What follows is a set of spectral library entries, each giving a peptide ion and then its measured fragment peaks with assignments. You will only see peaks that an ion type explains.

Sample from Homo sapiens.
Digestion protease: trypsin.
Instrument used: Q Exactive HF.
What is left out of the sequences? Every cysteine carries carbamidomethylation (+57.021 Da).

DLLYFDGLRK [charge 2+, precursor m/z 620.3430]
```text
112.0873	1 = immonium R-NH3
120.0813	17 = immonium F
129.1027	14 = y1-H2O
130.0870	5 = y1-NH3
136.0763	30 = immonium Y
143.1187	2 = int(GL-CO)
147.1134	6 = y1
171.1138	2 = int(GL)
199.1811	5 = int(LL-CO)
201.1242	100 = a2
227.1768	2 = int(LL)
229.1193	90 = b2
249.1608	16 = int(LY-CO)
277.1559	6 = int(LY)
283.1447	6 = int(YF-CO)
286.1891	2 = y2-NH3
303.2155	2 = y2
311.1397	1 = int(YF)
314.2088	1 = a3
342.2039	25 = b3
368.2137	3 = y6(2+)
426.1689	2 = int(YFD)
449.7447	10 = y7(2+)
456.2963	3 = y4-NH3
473.3220	42 = y4
505.2676	2 = b4
506.2875	9 = y8(2+)
562.8279	1 = y9(2+)
570.3369	2 = y5-H2O
588.3490	24 = y5
717.4059	3 = y6-H2O
718.3976	4 = y6-NH3
735.4180	69 = y6
880.4734	4 = y7-H2O
881.4612	5 = y7-NH3
898.4822	96 = y7
994.5413	2 = y8-NH3
1011.5665	32 = y8
```
Conf.: very high